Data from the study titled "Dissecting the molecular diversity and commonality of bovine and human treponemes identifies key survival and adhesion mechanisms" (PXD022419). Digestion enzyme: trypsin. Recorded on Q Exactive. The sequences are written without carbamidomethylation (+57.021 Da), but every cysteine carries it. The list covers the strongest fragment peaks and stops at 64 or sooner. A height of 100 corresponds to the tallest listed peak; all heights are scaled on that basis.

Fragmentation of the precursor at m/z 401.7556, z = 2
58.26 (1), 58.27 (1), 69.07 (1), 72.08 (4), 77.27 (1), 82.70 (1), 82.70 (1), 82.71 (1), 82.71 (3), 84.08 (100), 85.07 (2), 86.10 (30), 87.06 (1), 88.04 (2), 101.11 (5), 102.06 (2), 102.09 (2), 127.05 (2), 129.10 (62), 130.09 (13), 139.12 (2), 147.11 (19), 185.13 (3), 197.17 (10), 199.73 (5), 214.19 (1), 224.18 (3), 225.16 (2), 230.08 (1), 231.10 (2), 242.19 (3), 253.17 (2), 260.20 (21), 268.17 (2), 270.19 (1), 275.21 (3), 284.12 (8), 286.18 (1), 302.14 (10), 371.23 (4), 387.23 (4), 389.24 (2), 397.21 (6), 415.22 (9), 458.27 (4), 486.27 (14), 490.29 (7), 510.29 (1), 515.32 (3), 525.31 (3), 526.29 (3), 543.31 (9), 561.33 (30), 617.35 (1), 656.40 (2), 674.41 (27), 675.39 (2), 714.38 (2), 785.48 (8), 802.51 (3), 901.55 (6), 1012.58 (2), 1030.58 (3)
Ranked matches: {"KLATEIK": "almost certain"}
Mods: none; Theoretical neutral mass: 801.4960 Da; Precursor mass error: +0.8 ppm; Neutral mass: 801.497 Da; Residues whose order the peaks leave open: none
Peak identities:
immonium K-NH3 84.08
immonium L/I 86.10
a1 101.11
immonium E 102.06
y1-H2O 129.10
y1-NH3 130.09
y1 147.11
a2 214.19
b2-H2O 224.18
b2-NH3 225.16
b2 242.19
y2 260.20
int. LAT-H2O 268.17
int. ATE-H2O 284.12
int. LAT 286.18
int. ATE 302.14
y3-H2O 371.23
y3 389.24
int. LATE 415.22
y4 490.29
a5 515.32
b5-H2O 525.31
b5-NH3 526.29
b5 543.31
y5 561.33
b6 656.40
y6 674.41
p 802.51